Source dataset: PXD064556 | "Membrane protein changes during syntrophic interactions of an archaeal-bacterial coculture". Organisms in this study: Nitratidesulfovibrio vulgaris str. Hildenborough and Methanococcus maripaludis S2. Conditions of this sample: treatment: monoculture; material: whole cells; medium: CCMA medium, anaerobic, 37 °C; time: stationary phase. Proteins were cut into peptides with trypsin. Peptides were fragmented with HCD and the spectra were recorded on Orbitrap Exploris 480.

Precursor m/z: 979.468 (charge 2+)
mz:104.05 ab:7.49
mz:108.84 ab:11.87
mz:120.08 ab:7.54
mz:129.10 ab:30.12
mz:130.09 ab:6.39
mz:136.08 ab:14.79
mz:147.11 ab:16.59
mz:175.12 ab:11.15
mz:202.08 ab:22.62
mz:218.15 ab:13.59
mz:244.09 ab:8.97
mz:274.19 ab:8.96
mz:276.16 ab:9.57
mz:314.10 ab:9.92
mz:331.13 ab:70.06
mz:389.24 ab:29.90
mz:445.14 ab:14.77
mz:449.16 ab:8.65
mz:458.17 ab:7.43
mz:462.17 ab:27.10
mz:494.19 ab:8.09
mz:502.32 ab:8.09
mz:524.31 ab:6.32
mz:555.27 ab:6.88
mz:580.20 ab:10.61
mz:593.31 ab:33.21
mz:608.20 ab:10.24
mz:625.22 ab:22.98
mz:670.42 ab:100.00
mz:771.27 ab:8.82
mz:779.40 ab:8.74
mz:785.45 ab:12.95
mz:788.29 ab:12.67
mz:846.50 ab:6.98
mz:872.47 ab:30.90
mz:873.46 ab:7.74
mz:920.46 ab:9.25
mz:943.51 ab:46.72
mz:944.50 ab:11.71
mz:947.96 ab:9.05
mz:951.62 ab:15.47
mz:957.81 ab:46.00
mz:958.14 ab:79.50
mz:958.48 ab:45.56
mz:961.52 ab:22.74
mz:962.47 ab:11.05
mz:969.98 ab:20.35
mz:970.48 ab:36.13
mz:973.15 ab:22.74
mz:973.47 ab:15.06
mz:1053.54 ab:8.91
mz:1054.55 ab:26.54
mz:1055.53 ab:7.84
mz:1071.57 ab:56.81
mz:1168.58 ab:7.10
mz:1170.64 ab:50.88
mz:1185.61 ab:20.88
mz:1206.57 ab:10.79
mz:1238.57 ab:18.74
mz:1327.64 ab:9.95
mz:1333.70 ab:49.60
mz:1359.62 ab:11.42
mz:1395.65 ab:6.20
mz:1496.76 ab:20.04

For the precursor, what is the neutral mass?
With 1.00728 as the proton mass, (m/z − 1.00728) × 2 = 1956.921 Da.

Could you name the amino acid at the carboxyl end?
It is lysine (K).

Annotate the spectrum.
y1 (147.11); y2 (276.16); y3 (389.24); y4 (502.32); y6 (670.42); y7 (785.45); y8 (872.47); y9 (943.51); y10 (1071.57); y11 (1170.64); y12 (1333.70); y13 (1496.76); b2 (202.08); b3 (331.13); b4 (462.17); b5 (625.22); b6 (788.29); y1-H2O (129.10); y1-NH3 (130.09); y10-NH3 (1054.55); b3-NH3 (314.10); b4-NH3 (445.14); b5-NH3 (608.20); b6-NH3 (771.27); internal-NE (244.09); internal-MYY (458.17); internal-PAILE (524.31); immonium M (104.05); immonium Y (136.08)

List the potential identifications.
1. SNEMYYVQASDPAILEK, near certain

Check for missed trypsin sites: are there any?
There are none.

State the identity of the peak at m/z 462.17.
Assignment for m/z 462.17: b4, i.e. the first 4 residues (SNEM), charge 1+.